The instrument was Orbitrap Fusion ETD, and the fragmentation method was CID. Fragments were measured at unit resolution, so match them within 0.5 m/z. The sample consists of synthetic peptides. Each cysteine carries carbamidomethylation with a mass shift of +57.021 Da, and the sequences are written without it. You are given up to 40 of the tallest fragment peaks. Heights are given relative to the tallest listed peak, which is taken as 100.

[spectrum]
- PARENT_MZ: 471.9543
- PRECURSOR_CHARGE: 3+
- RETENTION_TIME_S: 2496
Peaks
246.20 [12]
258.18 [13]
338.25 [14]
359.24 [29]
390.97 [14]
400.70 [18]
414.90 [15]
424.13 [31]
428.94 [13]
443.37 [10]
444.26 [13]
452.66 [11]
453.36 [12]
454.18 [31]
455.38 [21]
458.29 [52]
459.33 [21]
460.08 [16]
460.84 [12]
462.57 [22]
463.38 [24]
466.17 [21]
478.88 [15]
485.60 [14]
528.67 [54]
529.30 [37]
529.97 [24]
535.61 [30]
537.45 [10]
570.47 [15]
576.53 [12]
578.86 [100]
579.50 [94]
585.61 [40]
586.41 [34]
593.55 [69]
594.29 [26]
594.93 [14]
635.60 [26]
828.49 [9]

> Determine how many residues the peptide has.
It has 13 residues.

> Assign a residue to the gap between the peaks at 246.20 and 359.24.
Gap: 113.04 | Match: leucine or isoleucine (L/I) | Residue mass: 113.08

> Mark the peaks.
246.20 (y2), 359.24 (y3), 535.61 (y9++), 578.86 (y10++), 635.60 (y11++), 424.13 (y11+++), 258.18 (b3), 528.67 (b10++), 414.90 (y7++ or b8++), 458.29 (y4 or b5), 478.88 (y8++ or b9++), 586.41 (y5 or b6), 828.49 (y7 or b8), 466.17 (prec-H2O+++)

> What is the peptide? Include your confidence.
  SGISLKEIQVLAR (99%)

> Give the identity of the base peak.
m/z 578.86 corresponds to y10++, i.e. the last 10 residues (SLKEIQVLAR), charge 2+.